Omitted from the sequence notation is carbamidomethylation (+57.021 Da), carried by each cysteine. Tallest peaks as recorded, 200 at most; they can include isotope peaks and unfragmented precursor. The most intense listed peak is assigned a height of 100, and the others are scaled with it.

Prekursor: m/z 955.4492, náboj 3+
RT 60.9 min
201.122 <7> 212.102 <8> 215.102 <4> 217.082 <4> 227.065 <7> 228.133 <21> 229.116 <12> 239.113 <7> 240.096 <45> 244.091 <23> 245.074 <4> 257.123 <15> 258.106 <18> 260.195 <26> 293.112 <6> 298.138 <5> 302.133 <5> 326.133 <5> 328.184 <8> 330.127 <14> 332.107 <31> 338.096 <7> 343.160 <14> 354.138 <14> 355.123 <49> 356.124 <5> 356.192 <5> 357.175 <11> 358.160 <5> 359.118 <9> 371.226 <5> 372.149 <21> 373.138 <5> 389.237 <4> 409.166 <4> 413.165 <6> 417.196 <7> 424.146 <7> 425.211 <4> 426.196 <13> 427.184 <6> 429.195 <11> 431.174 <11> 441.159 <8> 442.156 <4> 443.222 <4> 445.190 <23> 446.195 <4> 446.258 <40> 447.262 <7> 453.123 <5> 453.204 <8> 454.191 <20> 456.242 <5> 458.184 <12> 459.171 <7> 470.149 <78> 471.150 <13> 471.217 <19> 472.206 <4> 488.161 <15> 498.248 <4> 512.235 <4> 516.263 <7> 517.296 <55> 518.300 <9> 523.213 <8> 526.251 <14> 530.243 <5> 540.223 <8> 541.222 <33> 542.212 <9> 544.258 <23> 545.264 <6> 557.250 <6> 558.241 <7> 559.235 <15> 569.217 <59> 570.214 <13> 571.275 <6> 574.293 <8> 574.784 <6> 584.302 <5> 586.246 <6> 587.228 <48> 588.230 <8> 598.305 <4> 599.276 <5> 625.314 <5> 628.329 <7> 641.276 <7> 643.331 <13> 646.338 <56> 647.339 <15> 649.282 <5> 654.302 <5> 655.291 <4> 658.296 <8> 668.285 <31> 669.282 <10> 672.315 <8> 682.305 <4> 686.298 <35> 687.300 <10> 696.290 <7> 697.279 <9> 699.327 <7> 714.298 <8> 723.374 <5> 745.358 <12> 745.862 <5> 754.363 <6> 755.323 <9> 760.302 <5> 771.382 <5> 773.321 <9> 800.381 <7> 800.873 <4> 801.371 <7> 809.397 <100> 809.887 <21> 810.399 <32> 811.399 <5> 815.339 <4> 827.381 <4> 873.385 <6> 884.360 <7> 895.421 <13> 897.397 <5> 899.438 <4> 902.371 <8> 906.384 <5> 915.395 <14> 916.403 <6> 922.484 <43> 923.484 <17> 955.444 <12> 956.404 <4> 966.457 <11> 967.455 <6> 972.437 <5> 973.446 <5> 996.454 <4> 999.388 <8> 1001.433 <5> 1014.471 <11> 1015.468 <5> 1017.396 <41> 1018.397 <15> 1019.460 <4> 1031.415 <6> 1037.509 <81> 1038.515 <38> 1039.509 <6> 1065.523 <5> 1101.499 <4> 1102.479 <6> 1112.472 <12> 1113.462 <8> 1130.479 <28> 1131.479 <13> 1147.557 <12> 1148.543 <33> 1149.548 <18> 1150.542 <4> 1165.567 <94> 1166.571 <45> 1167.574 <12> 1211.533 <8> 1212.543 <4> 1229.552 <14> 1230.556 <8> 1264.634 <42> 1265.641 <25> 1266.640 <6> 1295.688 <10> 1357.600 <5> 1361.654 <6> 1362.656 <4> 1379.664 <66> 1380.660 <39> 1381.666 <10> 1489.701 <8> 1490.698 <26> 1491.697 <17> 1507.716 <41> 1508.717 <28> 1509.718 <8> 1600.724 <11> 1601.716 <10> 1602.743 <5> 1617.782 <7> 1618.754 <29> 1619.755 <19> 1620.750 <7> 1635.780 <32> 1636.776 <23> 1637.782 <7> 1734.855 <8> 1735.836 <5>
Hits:
1) EQDDVVSEDLVQQDVQDLYEAGELK, 99%
Modified residues: none
Calculated monoisotopic mass: 2863.3247 Da
Precursor mass error: +0.4 ppm
Cleavages seen: 22 of 24
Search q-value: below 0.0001
Measured neutral mass: 2863.326 Da
Residues whose order the peaks leave open: E1-Q2, L24-K25
Ions assigned:
201.122: internal DL-CO
215.102: internal DV
217.082: internal SE
227.065: internal ED-H2O
228.133: internal VQ
229.116: internal DL
240.096: b2-H2O
244.091: internal QD
245.074: internal ED
257.123: internal QQ
258.106: b2
260.195: y2
293.112: internal YE
328.184: internal DLV
330.127: internal DDV
332.107: internal SED
343.160: internal QDV
355.123: b3-H2O
356.124: b3-H2O 13C
356.192: internal VQQ
357.175: internal QDL
358.160: internal EDL
359.118: internal QDD
371.226: y3-H2O
372.149: internal QQD
373.138: b3
389.237: y3
429.195: internal DDVV
431.174: internal VSED
445.190: internal SEDL
446.195: internal SEDL 13C
446.258: y4
447.262: y4 13C
456.242: internal DLVQ
458.184: internal QDDV
470.149: b4-H2O
471.150: b4-H2O 13C
471.217: internal VQQD
488.161: b4
517.296: y5
518.300: y5 13C
559.235: a5
569.217: b5-H2O
587.228: b5
588.230: b5 13C
628.329: y6-H2O
646.338: y6
647.339: y6 13C
668.285: b6-H2O
686.298: b6
687.300: b6 13C
745.358: y13-H2O^2
745.862: y13-H2O^2 13C
754.363: y13^2
755.323: b7-H2O
773.321: b7
809.397: y7
809.887: y14-NH3^2
810.399: y7 13C
811.399: y7 13C2
884.360: b8-H2O
902.371: b8
922.484: y8
923.484: y8 13C
955.444: parent^3
999.388: b9-H2O
1017.396: b9
1018.397: b9 13C
1037.509: y9
1038.515: y9 13C
1102.479: a10
1112.472: b10-H2O
1130.479: b10
1131.479: b10 13C
1147.557: y10-H2O
1148.543: y10-NH3
1149.548: y10-NH3 13C
1150.542: y10-NH3 13C2
1165.567: y10
1166.571: y10 13C
1167.574: y10 13C2
1211.533: b11-H2O
1212.543: b11-H2O 13C
1229.552: b11
1230.556: b11 13C
1264.634: y11
1265.641: y11 13C
1266.640: y11 13C2
1357.600: b12
1361.654: y12-H2O
1362.656: y12-H2O 13C
1379.664: y12
1380.660: y12 13C
1381.666: y12 13C2
1489.701: y13-H2O
1490.698: y13-NH3
1491.697: y13-NH3 13C
1507.716: y13
1508.717: y13 13C
1509.718: y13 13C2
1617.782: y14-H2O
1618.754: y14-NH3
1619.755: y14-NH3 13C
1620.750: y14-NH3 13C2
1635.780: y14
1636.776: y14 13C
1637.782: y14 13C2
1734.855: y15

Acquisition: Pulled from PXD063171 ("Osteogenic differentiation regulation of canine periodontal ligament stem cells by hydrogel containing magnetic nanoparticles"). Organism(s): Canis lupus lupus. Sample details: material: periodontal ligament stem cells. Digested with trypsin. Acquisition instrument: Q Exactive.